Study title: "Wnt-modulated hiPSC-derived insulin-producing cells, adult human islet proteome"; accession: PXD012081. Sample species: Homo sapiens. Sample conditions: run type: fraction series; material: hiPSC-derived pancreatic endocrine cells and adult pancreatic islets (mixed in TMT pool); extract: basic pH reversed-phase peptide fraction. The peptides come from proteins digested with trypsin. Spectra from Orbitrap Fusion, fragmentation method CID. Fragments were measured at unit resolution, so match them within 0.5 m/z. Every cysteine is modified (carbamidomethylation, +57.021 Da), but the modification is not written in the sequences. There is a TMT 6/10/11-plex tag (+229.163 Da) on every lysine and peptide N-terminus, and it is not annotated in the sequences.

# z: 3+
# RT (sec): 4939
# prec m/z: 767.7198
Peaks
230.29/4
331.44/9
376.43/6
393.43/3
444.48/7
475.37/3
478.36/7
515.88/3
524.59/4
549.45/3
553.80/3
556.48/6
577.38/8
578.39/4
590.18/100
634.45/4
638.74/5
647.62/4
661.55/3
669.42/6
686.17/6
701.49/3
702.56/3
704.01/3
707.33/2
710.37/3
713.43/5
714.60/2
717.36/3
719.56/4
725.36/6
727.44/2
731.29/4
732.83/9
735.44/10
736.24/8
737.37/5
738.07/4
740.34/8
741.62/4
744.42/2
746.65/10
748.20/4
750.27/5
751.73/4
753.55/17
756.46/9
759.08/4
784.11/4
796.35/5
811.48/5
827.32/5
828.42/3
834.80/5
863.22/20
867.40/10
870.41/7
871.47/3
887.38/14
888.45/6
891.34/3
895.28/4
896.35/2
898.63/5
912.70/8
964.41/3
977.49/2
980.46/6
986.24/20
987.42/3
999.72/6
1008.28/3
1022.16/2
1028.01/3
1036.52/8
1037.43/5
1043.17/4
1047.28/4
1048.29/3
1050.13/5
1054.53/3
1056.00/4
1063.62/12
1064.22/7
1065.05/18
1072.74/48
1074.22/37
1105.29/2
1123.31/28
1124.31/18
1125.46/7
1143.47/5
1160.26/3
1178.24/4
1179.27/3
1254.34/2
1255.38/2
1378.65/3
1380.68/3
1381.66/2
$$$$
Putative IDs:
#1 TFVGTCLDMCPEKER: 99%
Modifications: only the fixed ones
Chemical formula: C92[13C]8H163N23[15N]2O30S3
Calculated monoisotopic mass: 2300.1369 Da
Share of listed intensity explained: 32%
From protein: Germinal-center associated nuclear protein (MCM3AP, O60318)
Precursor neutral mass: 2300.138 Da
Residues whose order the peaks leave open: L7-D8, M9-C10, K13-R15
Assignments: y3 (661.55), y5 (887.38), y7²⁺ (590.18), y9²⁺ (704.01), y12²⁺ (863.22), y13²⁺ (912.70), y14²⁺ (986.24), b2 (478.36), b3 (577.38), b4 (634.45), b5 (735.44), b11²⁺ (756.46), a3 (549.45), a6 (867.40), y3²⁺ or b1 (331.44), b3 13C (578.39), y5 13C (888.45)